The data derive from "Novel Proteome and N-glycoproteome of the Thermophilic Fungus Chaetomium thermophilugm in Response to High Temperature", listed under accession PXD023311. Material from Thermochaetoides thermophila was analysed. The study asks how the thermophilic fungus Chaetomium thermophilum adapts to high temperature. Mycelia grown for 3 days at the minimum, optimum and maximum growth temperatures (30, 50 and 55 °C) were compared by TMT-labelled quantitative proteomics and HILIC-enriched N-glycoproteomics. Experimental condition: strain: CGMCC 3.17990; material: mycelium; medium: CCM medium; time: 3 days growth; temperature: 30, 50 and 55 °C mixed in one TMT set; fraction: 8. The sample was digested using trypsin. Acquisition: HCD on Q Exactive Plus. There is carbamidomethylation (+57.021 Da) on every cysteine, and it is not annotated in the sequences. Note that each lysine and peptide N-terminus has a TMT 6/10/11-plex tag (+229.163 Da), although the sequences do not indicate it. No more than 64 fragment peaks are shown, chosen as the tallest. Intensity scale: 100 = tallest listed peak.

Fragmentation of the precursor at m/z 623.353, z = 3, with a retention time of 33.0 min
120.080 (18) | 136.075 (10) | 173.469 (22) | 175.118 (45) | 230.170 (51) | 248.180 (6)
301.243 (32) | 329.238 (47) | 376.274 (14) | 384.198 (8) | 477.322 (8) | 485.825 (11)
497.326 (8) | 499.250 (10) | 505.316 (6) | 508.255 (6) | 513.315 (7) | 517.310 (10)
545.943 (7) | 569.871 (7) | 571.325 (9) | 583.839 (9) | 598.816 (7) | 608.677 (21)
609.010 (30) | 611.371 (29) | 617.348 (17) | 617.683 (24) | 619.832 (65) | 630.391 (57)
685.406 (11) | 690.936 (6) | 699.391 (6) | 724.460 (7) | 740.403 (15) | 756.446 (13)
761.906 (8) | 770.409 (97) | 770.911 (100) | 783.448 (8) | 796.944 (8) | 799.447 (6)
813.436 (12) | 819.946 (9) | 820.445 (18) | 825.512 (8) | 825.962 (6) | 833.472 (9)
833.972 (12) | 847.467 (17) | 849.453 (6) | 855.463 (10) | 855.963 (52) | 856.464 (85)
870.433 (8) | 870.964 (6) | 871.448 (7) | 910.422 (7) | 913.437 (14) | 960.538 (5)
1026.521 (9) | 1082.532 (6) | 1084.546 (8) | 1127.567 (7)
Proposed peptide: VPANLTIYDIAGLTR + a sodium ion in place of a proton (+21.982 Da) (site open) - 0.90
Protein's organism: Chaetomium thermophilum; Measured neutral mass: 1867.037 Da
Peak annotations: y_1 +R at 175.118, y_5 at 517.310, y_6 +I at 630.391, y_7(2+) +D(na) at 384.198, y_14(2+) at 770.409, b_1 +V at 329.238, b_3 +PA at 497.326, b_4 +N at 611.371, b_5 +L at 724.460, b_6 +T at 825.512, y_8-NH3 at 913.437, y_9-NH3 at 1026.521, y_10-NH3 at 1127.567, y_14-NH3(2+) at 761.906, a_1 at 301.243, precursor-H2O(3+) at 617.348, precursor-NH3(3+) at 617.683, immonium Y at 136.075, cleaved tag at 230.170, y_14(2+)+i at 770.911